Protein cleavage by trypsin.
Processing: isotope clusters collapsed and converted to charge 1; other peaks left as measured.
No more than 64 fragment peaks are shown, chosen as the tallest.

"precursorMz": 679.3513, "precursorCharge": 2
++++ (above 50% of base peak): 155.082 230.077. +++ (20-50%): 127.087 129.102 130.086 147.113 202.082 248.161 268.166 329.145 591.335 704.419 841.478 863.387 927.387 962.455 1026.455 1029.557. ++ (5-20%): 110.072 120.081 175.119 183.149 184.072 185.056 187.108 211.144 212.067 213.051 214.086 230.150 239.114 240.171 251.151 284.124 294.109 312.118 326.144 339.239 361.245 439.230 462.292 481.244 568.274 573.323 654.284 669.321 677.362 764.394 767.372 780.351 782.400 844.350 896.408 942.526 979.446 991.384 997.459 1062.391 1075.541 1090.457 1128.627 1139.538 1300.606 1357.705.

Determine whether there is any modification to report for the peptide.
No modifications to list.

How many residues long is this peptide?
12 residues.

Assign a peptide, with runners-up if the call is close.
NDVSTHIETLTK
Estimated confidence: 99%

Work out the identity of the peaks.
147.113 y1 +K | 248.161 y2 +T | 361.245 y3 +L | 462.292 y4 +T | 591.335 y5 +E | 704.419 y6 +I | 841.478 y7 +H | 942.526 y8 +T | 1029.557 y9 +S | 1128.627 y10 +V | 230.077 b2 +ND | 329.145 b3 +V | 654.284 b6 +STH | 767.372 b7 +I | 896.408 b8 +E | 997.459 b9 +T | 129.102 y1-H2O | 130.086 y1-NH3 | 230.150 y2-H2O | 573.323 y5-H2O | 212.067 b2-H2O | 213.051 b2-NH3 | 312.118 b3-NH3 | 979.446 b9-H2O | 202.082 a2 | 1357.705 prec | 187.108 int(VS) | 239.114 int(TH) | 251.151 int(HI) | 326.144 int(STH) | 439.230 int(STHI) | 481.244 int(THIE) | 110.072 immonium H

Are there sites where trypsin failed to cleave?
None.